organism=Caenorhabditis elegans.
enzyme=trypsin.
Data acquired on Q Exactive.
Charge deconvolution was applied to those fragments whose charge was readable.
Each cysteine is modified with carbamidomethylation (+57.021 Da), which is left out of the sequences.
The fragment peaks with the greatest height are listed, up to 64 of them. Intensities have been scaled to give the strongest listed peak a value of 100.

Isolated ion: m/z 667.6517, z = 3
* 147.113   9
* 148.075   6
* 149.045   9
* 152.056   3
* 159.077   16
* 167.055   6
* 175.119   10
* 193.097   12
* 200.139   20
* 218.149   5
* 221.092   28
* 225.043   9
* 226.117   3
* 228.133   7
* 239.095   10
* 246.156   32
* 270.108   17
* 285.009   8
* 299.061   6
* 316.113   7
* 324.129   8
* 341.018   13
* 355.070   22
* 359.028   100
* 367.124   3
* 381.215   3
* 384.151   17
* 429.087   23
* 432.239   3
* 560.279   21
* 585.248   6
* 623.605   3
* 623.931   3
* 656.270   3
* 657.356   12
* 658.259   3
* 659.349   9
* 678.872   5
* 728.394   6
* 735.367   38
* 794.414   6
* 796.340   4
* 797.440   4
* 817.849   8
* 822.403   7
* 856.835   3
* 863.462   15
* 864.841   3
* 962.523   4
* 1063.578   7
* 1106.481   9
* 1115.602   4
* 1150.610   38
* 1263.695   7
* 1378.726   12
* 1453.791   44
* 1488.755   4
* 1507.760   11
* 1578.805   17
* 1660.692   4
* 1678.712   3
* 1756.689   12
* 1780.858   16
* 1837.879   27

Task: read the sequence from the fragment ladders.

Given a precursor m/z of 667.6517 and a charge of 3+, the neutral mass equals 1999.933 Da.

y ladder as read from the C-terminus, with water plus a proton (19.018) as the base:
y1 147.113: +128.095 = K
y2 218.149: +71.036 = A
y3 381.215: +163.066 = Y
y 735.367: +354.152 = an unresolved gap
y 863.462: +128.095 = K
y 962.523: +99.061 = V
y 1063.578: +101.055 = T
y 1150.610: +87.032 = S
y 1263.695: +113.085 = L/I
y 1378.726: +115.031 = perhaps D
y 1507.760: +129.034 = E
y 1578.805: +71.045 = A
y 1780.858: +202.053 = tentatively D + S, order unknown
y 1837.879: +57.021 = G
Gap between the last y ion and the whole peptide (MH+): 163.06 = Y

The steps fix YG{202.053}AE{115.031}LSTVK{354.152}YAK, where a mass stands for residues that they leave open. Any L could be I.

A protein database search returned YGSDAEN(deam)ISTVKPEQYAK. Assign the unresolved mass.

SD weighs 202.059, for the gap of 202.053.
N(deam) weighs 115.027, for the gap of 115.031.
PEQ weighs 354.154, for the gap of 354.152.
Calculated mass 1999.937 Da; observed 1999.933 Da.

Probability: 98%
Matched peaks: y_1 at 147.113; y_2 at 218.149; y_3 at 381.215; y_6 at 735.367; y_7 at 863.462; y_7 2+ at 432.239; y_8 at 962.523; y_9 at 1063.578; y_10 at 1150.610; y_11 at 1263.695; y_12 at 1378.726; y_13 at 1507.760; y_14 at 1578.805; y_16 at 1780.858; y_17 at 1837.879; b_2 at 221.092; y_2-H2O at 200.139; a_2 at 193.097; int DAE at 316.113